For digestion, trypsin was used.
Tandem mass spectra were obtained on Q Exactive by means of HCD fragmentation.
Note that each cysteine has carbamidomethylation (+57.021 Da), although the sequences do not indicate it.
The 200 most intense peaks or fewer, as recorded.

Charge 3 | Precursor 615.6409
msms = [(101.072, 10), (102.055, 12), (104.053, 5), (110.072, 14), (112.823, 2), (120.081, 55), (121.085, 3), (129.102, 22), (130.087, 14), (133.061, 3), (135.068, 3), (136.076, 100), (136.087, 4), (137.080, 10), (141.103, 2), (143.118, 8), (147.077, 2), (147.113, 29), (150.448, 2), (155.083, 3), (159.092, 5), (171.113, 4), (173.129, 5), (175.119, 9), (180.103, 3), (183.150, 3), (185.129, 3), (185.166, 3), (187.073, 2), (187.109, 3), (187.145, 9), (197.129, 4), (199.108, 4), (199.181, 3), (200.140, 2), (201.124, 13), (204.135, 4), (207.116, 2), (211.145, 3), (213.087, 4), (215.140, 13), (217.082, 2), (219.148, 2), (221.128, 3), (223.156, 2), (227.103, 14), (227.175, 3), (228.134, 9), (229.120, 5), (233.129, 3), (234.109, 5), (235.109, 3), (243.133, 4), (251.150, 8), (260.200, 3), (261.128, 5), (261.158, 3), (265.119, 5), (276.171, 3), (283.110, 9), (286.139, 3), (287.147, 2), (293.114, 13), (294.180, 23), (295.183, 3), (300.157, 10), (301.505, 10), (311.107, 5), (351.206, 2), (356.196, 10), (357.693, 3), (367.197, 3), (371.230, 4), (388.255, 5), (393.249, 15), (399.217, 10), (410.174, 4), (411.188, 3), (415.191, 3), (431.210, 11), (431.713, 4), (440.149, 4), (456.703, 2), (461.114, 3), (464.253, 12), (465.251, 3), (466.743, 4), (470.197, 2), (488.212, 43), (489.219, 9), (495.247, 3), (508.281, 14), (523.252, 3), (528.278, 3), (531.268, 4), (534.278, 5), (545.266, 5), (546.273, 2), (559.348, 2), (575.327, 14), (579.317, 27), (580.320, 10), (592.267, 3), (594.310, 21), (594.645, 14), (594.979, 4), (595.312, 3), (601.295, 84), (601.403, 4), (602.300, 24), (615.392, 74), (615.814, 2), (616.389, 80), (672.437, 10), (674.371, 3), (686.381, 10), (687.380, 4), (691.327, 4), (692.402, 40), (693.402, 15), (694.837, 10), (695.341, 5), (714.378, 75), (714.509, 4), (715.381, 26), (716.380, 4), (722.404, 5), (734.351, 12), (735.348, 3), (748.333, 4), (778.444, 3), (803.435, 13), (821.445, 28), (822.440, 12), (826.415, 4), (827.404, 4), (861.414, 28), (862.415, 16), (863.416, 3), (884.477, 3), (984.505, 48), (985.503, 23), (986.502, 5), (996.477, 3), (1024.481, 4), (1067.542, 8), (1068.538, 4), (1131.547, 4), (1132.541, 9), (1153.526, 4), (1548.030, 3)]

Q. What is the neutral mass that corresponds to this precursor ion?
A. 1843.901 Da = 3 × (m/z − 1.00728).

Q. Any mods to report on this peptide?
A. Yes, specifically oxidation on M7.

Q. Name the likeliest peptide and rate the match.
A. TRDDIIM[Oxidation]YEIADVFK (0.99)

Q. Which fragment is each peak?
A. 147.113 = y_1, 294.180 = y_2, 393.249 = y_3, 197.129 = y_3(2+), 508.281 = y_4, 579.317 = y_5, 692.402 = y_6, 821.445 = y_7, 984.505 = y_8, 1131.547 = y_9, 488.212 = b_4, 601.295 = b_5, 714.378 = b_6, 357.693 = b_6(2+), 861.414 = b_7, 431.210 = b_7(2+), 1024.481 = b_8, 1153.526 = b_9, 129.102 = y_1-H2O, 130.087 = y_1-NH3, 276.171 = y_2-H2O, 803.435 = y_7-H2O, 1067.542 = y_9-CH4SO, 470.197 = b_4-H2O, 686.381 = a_6, 996.477 = a_8, 594.310 = prec-CH4SO(3+), 185.129 = int. IA, 187.073 = int. AD, 199.181 = int. II-CO, 201.124 = int. DI-CO, 215.140 = int. EI-CO, 227.175 = int. II, 229.120 = int. DI, 243.133 = int. EI, 261.128 = int. IM[Oxidation], 265.119 = int. YE-CO, 283.110 = int. M[Oxidation]Y-CO, 286.139 = int. ADV, 293.114 = int. YE, 300.157 = int. IAD, 311.107 = int. M[Oxidation]Y, 440.149 = int. M[Oxidation]YE, 102.055 = Imm-E, 104.053 = Imm-M, 120.081 = Imm-F, 136.076 = Imm-Y, 121.085 = Imm-F isotope, 137.080 = Imm-Y isotope, 295.183 = y_2 isotope, 431.713 = b_7(2+) isotope, 489.219 = b_4 isotope, 580.320 = y_5 isotope, 594.645 = prec-CH4SO(3+) isotope, 594.979 = prec-CH4SO(3+) 2nd isotope, 595.312 = prec-CH4SO(3+) 3rd isotope, 602.300 = b_5 isotope, 687.380 = a_6 isotope, 693.402 = y_6 isotope, 715.381 = b_6 isotope, 716.380 = b_6 2nd isotope, 862.415 = b_7 isotope, 863.416 = b_7 2nd isotope, 985.503 = y_8 isotope, 986.502 = y_8 2nd isotope, 1068.538 = y_9-CH4SO isotope